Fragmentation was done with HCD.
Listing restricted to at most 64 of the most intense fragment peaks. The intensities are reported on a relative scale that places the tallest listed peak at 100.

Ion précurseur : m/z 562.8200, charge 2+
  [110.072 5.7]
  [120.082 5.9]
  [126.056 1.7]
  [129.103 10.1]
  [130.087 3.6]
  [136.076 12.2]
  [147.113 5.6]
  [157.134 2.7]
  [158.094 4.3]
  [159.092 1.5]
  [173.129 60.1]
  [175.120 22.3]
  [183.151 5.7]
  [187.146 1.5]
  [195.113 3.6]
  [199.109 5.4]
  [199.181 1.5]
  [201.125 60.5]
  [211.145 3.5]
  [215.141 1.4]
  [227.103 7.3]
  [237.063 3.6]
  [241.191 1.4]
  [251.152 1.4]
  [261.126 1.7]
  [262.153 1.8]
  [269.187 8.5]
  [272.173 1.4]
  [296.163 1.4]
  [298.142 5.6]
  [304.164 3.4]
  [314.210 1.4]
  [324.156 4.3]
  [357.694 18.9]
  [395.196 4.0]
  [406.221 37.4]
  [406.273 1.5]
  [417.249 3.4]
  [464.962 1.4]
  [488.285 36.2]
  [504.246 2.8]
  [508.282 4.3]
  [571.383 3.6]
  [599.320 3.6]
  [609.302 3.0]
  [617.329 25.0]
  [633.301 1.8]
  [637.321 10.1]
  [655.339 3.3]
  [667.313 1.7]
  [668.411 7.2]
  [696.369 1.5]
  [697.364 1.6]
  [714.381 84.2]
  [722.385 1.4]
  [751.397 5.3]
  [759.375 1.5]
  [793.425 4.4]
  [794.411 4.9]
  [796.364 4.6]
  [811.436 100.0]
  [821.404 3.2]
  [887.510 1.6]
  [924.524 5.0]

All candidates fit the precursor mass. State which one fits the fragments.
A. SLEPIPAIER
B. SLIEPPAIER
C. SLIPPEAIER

C, i.e. SLIPPEAIER.

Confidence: very high, 99%
Peaks accounted for:
175.120  y1
304.164  y2
417.249  y3
488.285  y4
617.329  y5
714.381  y6
357.694  y6^2+
811.436  y7
406.221  y7^2+
924.524  y8
201.125  b2
314.210  b3
158.094  y1-NH3
599.320  y5-H2O
696.369  y6-H2O
793.425  y7-H2O
794.411  y7-NH3
173.129  a2
183.151  int. IP-CO
195.113  int. PP
199.109  int. PE-CO
211.145  int. IP
227.103  int. PE
298.142  int. PEA
324.156  int. PPE
395.196  int. PPEA
508.282  int. PPEAI
637.321  int. PPEAIE